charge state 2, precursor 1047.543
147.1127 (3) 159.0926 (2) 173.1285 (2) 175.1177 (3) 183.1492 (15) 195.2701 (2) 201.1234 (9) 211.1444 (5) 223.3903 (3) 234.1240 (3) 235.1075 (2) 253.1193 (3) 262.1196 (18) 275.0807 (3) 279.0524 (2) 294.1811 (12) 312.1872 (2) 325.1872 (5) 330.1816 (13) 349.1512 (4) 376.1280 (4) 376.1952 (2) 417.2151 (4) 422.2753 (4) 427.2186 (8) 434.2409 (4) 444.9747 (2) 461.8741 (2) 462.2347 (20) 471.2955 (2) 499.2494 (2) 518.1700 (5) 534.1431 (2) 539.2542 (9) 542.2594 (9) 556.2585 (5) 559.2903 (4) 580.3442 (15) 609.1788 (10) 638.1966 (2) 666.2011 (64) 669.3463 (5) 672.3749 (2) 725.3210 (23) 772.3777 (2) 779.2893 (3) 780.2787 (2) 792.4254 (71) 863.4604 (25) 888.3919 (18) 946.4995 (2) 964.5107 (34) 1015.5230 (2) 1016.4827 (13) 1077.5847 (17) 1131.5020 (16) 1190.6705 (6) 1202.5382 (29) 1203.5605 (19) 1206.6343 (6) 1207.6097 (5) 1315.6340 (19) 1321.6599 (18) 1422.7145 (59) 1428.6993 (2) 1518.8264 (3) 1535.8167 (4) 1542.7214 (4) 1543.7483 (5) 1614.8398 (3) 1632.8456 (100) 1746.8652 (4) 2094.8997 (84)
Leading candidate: LSFNPITDELTAPDGTKFK
Confidence: high, 99%
Monoisotopic mass: 2093.0681 Da
Order not fixed by the main ion series: L1-S2, F3-N4, P13-D14, G15-T16
Peak labels: 147.11 (y_1), 173.13 (a_2), 183.15 (int. PI-CO), 201.12 (b_2), 211.14 (int. PI), 234.12 (int. FN-CO), 235.11 (int. SF), 262.12 (int. FN), 294.18 (y_2), 325.19 (int. NPI), 330.18 (b_3-H2O), 349.15 (int. SFN), 422.28 (y_3), 427.22 (int. PITD), 434.24 (a_4), 462.23 (b_4), 499.25 (int. PDGTK), 542.26 (b_5-NH3), 556.26 (int. PITDE), 559.29 (b_5), 580.34 (y_5), 669.35 (int. PITDEL), 672.37 (b_6), 792.43 (y_7), 863.46 (y_8), 946.50 (y_9-H2O), 964.51 (y_9), 1077.58 (y_10), 1206.63 (y_11), 1321.66 (y_12), 1422.71 (y_13), 1614.84 (y_15-H2O), 1632.85 (y_15)

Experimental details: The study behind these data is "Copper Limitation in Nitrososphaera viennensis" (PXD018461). Sample from Nitrososphaera viennensis EN76. Conditions of this sample: strain: EN76; material: cells; treatment: copper limitation (TETA chelator); time: 13 days; extract: TRIzol protein extract. Proteolytic enzyme: trypsin. What were the spectra measured on? Q Exactive Plus. Note that fragments of known charge are reported as if singly charged.